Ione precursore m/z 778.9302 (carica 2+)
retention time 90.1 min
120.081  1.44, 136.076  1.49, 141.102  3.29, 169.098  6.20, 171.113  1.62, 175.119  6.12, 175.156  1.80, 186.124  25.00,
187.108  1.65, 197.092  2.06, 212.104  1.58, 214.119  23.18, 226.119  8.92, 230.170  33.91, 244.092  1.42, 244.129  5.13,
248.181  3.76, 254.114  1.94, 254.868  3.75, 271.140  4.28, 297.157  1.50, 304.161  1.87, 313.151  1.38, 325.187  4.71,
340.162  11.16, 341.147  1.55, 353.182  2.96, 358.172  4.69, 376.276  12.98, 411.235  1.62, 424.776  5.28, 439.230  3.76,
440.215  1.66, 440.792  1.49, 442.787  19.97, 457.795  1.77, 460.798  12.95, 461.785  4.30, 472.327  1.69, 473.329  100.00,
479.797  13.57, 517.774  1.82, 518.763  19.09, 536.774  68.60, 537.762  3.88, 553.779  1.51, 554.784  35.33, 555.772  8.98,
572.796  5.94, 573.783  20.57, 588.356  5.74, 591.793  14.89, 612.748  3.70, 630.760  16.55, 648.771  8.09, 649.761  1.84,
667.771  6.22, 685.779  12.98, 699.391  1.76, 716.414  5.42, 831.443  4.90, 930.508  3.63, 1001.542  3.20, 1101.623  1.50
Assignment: NVGSVVAVDQDPK[TMT6plex]
P(correct): 0.99
Mods: a TMT 6/10/11-plex tag on K13
Chemical formula: C64[13C]4H114N17[15N]O23
Calculated mass: 1555.8409 Da
Backbone bonds with an ion: 10 of 12
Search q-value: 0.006
Measured neutral mass: 1555.846 Da
Order taken from the database: N1-V2
Fragment matches:
- 186.124: a2
- 197.092: b2-NH3
- 214.119: b2
- 226.119: internal VGS-H2O
- 230.170: cleaved tag
- 244.129: internal VGS
- 254.114: b3-NH3
- 271.140: b3
- 340.162: b4-H2O
- 341.147: b4-NH3
- 358.172: b4
- 376.276: y1
- 439.230: b5-H2O
- 440.215: b5-NH3
- 473.329: y2
- 588.356: y3
- 699.391: y4-NH3
- 716.414: y4
- 831.443: y5
- 930.508: y6
- 1001.542: y7

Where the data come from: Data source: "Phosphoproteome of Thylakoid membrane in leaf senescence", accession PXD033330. The sample analysed here came from Arabidopsis thaliana. Peptides were generated by digestion with trypsin. The instrument used was Q Exactive.